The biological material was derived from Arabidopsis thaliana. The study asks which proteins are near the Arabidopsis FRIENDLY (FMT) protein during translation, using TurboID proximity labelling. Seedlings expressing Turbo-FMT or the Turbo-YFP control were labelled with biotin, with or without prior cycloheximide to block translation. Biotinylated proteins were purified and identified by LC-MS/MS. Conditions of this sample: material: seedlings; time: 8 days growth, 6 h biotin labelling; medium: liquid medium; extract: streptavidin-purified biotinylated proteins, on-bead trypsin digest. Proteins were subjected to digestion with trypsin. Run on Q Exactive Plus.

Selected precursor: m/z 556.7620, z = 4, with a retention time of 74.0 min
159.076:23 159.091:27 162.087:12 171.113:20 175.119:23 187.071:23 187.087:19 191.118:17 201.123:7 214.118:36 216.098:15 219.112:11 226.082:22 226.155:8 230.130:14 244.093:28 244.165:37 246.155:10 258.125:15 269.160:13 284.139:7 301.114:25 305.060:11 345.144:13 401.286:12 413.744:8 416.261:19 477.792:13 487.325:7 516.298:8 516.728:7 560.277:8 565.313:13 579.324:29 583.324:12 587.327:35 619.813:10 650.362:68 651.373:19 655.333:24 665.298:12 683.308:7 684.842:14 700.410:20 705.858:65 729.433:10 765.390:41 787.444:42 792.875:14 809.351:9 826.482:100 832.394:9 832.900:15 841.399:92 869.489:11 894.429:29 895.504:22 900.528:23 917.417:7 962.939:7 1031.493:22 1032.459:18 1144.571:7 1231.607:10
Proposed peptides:
1. IGENEPSEHSIHEN[Deamidated]AYGLAR (secure)
Mods: deamidation on N14; Molecular formula: C94H142N28O35; Calculated mass: 2223.0192 Da; Precursor mass error: -0.2 ppm; Matched intensity: 34%; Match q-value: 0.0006; Residues whose order the peaks leave open: I1-G2, N4-E5, S7-E8, G17-L18
Matched peaks:
841.399,y15^2+
650.362,y6
765.390,y7
579.324,y5
894.429,y8
301.114,internal GEN
175.119,y1
1031.493,y9
171.113,b2
416.261,y4
832.900,y15-18^2+ iso1
792.875,y14^2+
684.842,y12^2+
246.155,y2
1231.607,y11
832.394,y15-18^2+
1144.571,y10
962.939,y17^2+